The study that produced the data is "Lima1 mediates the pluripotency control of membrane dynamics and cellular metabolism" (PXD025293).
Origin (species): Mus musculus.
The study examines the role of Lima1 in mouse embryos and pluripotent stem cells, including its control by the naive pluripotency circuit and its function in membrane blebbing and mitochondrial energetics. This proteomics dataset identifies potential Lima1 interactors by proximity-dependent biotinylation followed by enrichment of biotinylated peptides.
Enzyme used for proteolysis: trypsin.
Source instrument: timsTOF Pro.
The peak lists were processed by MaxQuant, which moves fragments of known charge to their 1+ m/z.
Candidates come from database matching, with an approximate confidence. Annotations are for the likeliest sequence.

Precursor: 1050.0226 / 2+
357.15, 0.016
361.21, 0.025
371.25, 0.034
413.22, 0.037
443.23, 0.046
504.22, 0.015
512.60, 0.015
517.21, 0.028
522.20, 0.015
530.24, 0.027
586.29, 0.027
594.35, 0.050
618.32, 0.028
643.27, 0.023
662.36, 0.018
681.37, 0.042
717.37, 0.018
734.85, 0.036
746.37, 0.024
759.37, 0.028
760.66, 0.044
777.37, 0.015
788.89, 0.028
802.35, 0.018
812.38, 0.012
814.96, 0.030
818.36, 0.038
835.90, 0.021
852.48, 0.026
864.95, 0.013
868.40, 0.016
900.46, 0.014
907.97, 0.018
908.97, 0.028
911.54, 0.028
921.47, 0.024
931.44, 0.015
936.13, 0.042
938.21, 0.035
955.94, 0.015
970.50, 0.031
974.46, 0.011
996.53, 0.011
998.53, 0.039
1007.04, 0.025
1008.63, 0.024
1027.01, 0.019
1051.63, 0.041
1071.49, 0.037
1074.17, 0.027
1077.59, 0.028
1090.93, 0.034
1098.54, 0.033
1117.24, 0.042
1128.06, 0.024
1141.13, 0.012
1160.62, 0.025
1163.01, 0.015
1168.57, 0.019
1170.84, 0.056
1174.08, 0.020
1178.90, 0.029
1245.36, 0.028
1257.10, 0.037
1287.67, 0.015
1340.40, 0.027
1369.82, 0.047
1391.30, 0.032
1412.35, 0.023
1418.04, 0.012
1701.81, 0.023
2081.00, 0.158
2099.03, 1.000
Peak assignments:
mz,ion
681.37,y5
1168.57,y9
921.47,y14++
357.15,b3
504.22,b4
931.44,b7
Leading candidate: C[Carbamidomethyl]PVFLQWLDC[Carbamidomethyl]VHQLQR
Confidence: 90%
PTMs: carbamidomethylation on C1 and carbamidomethylation on C10
Monoisotopic mass: 2098.0241 Da
Precursor error: +3.1 ppm
Share of listed intensity explained: 4%
Bond coverage: 5 of 15
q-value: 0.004
From protein: Phosphatidylinositol-3,5-bisphosphate 3-phosphatase MTMR3 (Mtmr3, Q8K296)
Protein positions: 473-488
Precursor neutral mass: 2098.031 Da